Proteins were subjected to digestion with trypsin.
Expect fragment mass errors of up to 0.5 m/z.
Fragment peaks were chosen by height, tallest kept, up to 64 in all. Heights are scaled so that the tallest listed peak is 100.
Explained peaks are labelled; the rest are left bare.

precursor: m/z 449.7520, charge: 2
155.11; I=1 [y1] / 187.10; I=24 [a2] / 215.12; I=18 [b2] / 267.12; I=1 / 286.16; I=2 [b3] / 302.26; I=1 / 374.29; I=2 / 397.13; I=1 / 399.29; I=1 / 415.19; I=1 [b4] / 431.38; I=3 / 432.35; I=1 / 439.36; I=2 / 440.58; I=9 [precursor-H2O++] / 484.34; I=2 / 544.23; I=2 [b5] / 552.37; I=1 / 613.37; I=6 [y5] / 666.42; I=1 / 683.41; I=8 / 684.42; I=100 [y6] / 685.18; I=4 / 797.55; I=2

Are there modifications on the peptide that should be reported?
Yep: a heavy SILAC label on K8.

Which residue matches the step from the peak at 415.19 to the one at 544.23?
A gap of 129.04 fits glutamate (E), residue mass 129.04.

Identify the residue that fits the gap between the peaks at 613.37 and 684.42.
The two peaks differ by 71.05; this matches alanine (A), residue mass 71.04.

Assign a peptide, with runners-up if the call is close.
TLAEEVTK[+8.0142], probability 99%

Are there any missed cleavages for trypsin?
None were missed.

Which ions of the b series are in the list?
b2, b3, b4 and b5.